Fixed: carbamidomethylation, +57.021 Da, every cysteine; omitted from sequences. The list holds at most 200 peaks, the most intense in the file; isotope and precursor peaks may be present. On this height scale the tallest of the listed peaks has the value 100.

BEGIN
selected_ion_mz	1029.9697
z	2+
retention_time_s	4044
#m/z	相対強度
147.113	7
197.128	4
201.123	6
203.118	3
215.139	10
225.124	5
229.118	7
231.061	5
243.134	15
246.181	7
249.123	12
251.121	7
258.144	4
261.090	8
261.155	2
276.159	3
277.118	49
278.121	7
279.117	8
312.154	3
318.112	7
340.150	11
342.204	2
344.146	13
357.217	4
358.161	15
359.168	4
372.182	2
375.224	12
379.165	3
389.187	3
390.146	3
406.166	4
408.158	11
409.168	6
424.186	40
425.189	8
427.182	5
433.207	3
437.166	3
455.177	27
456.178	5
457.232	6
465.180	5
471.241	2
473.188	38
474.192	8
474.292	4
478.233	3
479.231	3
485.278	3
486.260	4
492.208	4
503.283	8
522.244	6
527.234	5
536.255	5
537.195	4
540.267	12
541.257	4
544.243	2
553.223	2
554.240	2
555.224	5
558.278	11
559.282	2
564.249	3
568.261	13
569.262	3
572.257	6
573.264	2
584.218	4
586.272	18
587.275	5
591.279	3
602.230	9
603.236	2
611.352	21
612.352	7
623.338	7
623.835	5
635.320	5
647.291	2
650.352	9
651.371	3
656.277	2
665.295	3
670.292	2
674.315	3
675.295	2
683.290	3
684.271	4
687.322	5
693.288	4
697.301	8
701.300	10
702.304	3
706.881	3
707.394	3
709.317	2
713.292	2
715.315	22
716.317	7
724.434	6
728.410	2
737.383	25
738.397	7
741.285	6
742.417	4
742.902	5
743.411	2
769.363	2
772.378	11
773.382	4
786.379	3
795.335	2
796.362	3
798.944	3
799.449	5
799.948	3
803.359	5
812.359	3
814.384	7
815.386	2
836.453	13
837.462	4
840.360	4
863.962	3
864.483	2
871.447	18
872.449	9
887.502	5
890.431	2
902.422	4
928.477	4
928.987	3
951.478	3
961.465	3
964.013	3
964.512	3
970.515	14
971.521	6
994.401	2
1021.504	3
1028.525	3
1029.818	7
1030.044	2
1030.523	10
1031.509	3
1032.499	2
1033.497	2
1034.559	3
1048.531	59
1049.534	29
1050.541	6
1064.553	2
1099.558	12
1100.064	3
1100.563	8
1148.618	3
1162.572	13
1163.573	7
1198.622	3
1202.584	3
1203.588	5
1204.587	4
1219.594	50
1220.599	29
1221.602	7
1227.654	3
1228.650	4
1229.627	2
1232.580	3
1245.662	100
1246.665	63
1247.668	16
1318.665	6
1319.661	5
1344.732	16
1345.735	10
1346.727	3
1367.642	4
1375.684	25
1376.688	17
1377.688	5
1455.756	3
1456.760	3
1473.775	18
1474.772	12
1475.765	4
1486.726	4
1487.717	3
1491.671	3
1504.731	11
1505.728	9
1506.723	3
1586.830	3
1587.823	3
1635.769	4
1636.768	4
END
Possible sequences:
  FEFMEGVGNPDVSFQEVK | 0.90
Modified residues: none; Chemical formula: C93H135N21O30S; Theoretical neutral mass: 2057.9404 Da; Error: -7.6 ppm; Share of listed intensity explained: 36%; Backbone bonds with an ion: 16 of 17; Protein: Cellulase (PSYICH_LOCUS4951, A0A9P0GBD6); Residues: 211-228; Protein's organism: Psylliodes chrysocephalus; Neutral mass: 2057.925 Da
Ions assigned:
147.113 y1
246.181 y2
375.224 y3
503.283 y4
650.352 y5
737.383 y6
836.453 y7
951.478 y8
1048.531 y9
1162.572 y10
1219.594 y11
1318.665 y12
1375.684 y13
1504.731 y14
1635.769 y15
277.118 b2
424.186 b3
555.224 b4
684.271 b5
741.285 b6
840.360 b7
357.217 y3-H2O
486.260 y4-NH3
1486.726 y14-H2O
994.401 b9-NH3
249.123 a2
527.234 a4
656.277 a5
713.292 a6
812.359 a7
312.154 internal PDV
318.112 internal MEG
390.146 internal EFM-H2O
408.158 internal EFM
465.180 internal FMEG
492.208 internal SFQE
674.315 internal PDVSFQ
278.121 b2 M+1
425.189 b3 M+1
837.462 y7 M+1
1049.534 y9 M+1
1050.541 y9 M+2
1163.573 y10 M+1
1220.599 y11 M+1
1221.602 y11 M+2
1319.661 y12 M+1
1376.688 y13 M+1
1377.688 y13 M+2
1505.728 y14 M+1
1506.723 y14 M+2
1636.768 y15 M+1

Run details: Derived from Psylliodes chrysocephalus. The sample: material: whole body, adult females (pool of 4). For digestion, trypsin was used. Run on Q Exactive, fragmented with HCD.